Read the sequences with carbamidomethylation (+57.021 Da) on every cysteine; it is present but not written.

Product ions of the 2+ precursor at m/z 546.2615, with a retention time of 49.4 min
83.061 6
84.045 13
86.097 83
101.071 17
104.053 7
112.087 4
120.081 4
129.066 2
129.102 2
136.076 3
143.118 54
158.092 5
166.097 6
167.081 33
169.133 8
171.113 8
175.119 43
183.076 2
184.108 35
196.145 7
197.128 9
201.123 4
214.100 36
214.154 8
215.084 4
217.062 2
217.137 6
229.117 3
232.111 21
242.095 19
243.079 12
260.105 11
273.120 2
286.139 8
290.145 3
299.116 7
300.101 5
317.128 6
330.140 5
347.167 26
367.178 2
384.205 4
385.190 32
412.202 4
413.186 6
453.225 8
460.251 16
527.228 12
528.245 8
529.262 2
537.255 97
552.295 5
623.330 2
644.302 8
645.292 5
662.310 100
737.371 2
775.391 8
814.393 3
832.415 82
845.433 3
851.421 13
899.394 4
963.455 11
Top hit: QMGIDSLGDR, firm
Modifications: none
Formula: C43H74N14O17S
Mass error: +0.7 ppm
Matched intensity: 73%
Bonds covered: 8 of 9
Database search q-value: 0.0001
Neutral mass: 1090.508 Da
Residues whose order the peaks leave open: D5-S6
Annotated peaks: [(84.045, "imm(Q-NH3)"), (86.097, "imm(L/I)"), (101.071, "a(1)"), (104.053, "imm(M)"), (112.087, "imm(R-NH3)"), (143.118, "int(GI-CO)"), (158.092, "y(1)-NH3"), (171.113, "int(GI)"), (175.119, "y(1)"), (201.123, "int(SL)"), (229.117, "int(ID)"), (232.111, "a(2)"), (242.095, "b(2)-H2O"), (243.079, "b(2)-NH3"), (260.105, "b(2)"), (273.120, "y(2)-NH3"), (286.139, "int(GID)"), (290.145, "y(2)"), (299.116, "b(3)-H2O"), (300.101, "b(3)-NH3"), (317.128, "b(3)"), (330.140, "y(3)-NH3"), (347.167, "y(3)"), (412.202, "b(4)-H2O"), (413.186, "b(4)-NH3"), (460.251, "y(4)"), (527.228, "b(5)-H2O"), (537.255, "prec-H2O²⁺"), (644.302, "y(6)-H2O"), (662.310, "y(6)"), (775.391, "y(7)"), (832.415, "y(8)"), (899.394, "b(9)-H2O"), (963.455, "y(9)")]
Likely co-fragmented peptide: QINNAVFMR, 2+, precursor 546.78. Ions: y(3) 453.225, y(4) 552.295, y(5) 623.330, y(6) 737.371, y(7) 851.421

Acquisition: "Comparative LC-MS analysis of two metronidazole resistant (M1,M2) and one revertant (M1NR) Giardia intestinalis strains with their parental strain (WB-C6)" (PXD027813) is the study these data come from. Organism: Giardia lamblia ATCC 50803. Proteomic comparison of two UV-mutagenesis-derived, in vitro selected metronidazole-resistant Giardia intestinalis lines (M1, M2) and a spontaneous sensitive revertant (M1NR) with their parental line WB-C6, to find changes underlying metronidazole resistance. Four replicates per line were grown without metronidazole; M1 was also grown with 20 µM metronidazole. Experimental condition: material: trophozoite cells; medium: TYI-S-33; strain: WB-C6; genotype: parental, metronidazole sensitive. Proteins were cut into peptides with trypsin. Recorded with HCD fragmentation (instrument: Q Exactive Plus).